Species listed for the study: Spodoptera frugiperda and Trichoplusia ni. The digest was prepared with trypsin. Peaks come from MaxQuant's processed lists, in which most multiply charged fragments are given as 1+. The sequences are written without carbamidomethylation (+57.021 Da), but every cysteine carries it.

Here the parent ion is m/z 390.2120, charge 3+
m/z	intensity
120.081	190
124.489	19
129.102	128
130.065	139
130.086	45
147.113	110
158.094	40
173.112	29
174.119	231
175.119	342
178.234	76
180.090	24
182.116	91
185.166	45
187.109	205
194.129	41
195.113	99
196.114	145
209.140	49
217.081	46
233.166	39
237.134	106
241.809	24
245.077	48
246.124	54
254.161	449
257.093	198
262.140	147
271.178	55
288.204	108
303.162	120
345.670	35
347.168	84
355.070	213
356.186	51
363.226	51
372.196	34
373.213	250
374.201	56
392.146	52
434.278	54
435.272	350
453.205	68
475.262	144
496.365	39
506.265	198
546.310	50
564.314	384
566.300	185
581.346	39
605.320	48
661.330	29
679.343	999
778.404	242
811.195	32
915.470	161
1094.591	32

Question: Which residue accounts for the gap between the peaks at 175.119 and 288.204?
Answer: The distance between the peaks is 113.085, which fits the residue mass of leucine or isoleucine (L/I), 113.084.

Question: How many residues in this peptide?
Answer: Its length is 9 residues.

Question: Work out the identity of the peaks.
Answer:
y1 +R: 175.119
y2 +L: 288.204
y3 +F: 435.272
y4 +E: 564.314
y5 +D: 679.343
y6 +V: 778.404
y7 +H: 915.470
b2 +RP: 254.161
b3²⁺ +H: 196.114
b5 +VD: 605.320
b5²⁺: 303.162
y1-NH3: 158.094
y2-NH3: 271.178
y5-H2O: 661.330
b2-NH3: 237.134
b3-H2O: 373.213
b3-H2O²⁺: 187.109
a3: 363.226
int. DE-CO: 217.081
int. DE: 245.077
int. DEF: 392.146
imm. F: 120.081

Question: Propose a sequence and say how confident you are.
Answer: RPHVDEFLR [confident]

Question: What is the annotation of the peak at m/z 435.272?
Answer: m/z 435.272 represents y3, namely the last 3 residues (FLR), charge 1+.

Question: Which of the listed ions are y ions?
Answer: y1, y2, y3, y4, y5, y6 and y7.

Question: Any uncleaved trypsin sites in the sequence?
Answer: No missed sites.

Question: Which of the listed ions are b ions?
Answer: b2, b3 and b5.